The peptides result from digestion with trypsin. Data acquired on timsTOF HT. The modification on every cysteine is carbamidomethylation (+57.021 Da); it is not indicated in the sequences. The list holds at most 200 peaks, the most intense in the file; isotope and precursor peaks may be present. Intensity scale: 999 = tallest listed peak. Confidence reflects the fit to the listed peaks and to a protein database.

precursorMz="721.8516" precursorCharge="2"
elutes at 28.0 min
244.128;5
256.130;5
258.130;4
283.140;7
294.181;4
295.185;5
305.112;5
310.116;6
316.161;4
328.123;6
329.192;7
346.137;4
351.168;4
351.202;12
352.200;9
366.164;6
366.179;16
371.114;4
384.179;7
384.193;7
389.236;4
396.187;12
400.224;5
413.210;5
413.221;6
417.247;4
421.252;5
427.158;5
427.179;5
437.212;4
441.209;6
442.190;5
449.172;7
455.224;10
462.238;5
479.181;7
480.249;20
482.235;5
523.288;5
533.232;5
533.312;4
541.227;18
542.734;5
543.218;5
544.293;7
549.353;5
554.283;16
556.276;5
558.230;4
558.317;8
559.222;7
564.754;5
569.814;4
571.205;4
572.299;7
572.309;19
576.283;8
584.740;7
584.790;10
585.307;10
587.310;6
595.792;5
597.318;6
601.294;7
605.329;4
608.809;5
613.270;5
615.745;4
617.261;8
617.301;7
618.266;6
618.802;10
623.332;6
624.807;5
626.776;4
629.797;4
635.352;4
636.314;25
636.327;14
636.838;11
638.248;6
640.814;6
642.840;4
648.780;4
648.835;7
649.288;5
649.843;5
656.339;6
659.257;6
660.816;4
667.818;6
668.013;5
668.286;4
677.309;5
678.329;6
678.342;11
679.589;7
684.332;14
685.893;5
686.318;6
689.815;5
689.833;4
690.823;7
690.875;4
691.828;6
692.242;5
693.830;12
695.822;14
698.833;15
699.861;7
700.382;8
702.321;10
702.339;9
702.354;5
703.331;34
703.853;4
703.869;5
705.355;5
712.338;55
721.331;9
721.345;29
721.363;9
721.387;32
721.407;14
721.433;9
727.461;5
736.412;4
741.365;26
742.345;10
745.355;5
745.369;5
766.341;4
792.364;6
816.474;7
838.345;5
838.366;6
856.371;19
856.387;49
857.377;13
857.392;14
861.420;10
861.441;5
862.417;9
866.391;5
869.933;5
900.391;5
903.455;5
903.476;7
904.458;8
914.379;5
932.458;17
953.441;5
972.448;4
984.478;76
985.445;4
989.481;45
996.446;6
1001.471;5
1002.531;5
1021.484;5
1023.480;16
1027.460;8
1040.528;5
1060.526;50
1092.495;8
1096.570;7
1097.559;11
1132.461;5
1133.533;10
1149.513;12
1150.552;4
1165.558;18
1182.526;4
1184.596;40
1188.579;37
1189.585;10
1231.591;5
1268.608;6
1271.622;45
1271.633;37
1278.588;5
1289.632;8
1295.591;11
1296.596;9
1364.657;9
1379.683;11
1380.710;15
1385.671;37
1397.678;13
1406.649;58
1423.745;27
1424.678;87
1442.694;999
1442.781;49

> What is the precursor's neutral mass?
(m/z − 1.00728) × 2 = 1441.689 Da.

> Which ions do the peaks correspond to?
294.181 → y2 +FK
351.202 → y3 +G
480.249 → y4 +E
741.365 → y6 +FN
856.387 → y7 +D
984.478 → y8 +K
1097.559 → y9 +I
1184.596 → y10 +S
1271.622 → y11 +S
636.314 → y11^2
1385.671 → y12 +N
346.137 → b4
587.310 → b6 +IK
702.339 → b7 +D
482.235 → b9^2 +FN
1092.495 → b10 +E
1149.513 → b11 +G
462.238 → y4-H2O
576.283 → y5-H2O
838.366 → y7-H2O
328.123 → b4-H2O
441.209 → b5-H2O
442.190 → b5-NH3
684.332 → b7-H2O
1278.588 → b12-H2O
1442.694 → parent
857.392 → y7+i

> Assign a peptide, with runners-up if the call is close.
{"GNSSIKDFNEGFK": "99%"}